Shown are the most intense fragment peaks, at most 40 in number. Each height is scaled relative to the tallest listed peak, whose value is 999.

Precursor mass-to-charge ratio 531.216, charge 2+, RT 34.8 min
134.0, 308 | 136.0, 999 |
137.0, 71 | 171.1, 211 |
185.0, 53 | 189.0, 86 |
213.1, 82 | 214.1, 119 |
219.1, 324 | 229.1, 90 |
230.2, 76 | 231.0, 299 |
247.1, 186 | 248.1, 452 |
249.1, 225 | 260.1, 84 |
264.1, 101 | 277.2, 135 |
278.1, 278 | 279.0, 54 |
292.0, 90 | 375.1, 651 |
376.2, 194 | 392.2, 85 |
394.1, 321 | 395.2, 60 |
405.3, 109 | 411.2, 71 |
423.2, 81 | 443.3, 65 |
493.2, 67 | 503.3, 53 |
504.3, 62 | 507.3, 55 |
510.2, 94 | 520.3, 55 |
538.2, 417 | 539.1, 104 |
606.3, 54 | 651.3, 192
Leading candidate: DMQYLYND
Probability: 99%
Competing matches: n/a
Modified residues: none | Elemental formula: C46H64N10O17S | Monoisotopic mass: 1060.4172 Da | Matched intensity: 68% | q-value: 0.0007 | Protein: Elongation factor P (efp, B8I3C7)
Annotation:
136.0,imm(Y)
375.1,b3
248.1,y2
538.2,b4
219.1,a2
394.1,y3-NH3
134.0,y1
231.0,y2-NH3
376.2,b3 M+1
651.3,b5
247.1,b2
539.1,b4 M+1
510.2,a4
229.1,b2-H2O
411.2,y3
395.2,y3-NH3 M+1
520.3,b4-H2O
507.3,y4-NH3

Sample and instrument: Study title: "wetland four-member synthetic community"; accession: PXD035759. Sample conditions: organism: Ruminiclostridium cellulolyticum + Desulfovibrio vulgaris + Methanospirillum hungatei + Methanosaeta concilii; strain: H10 + Hildenborough + JF-1 + GP6; material: cells (quad-culture cell pellet); medium: modified VM medium with 10 g/L cellulose. Enzyme used for proteolysis: trypsin. The spectra come from LTQ Orbitrap Elite, and fragmentation was by HCD. Fragment tolerance: 0.5 m/z.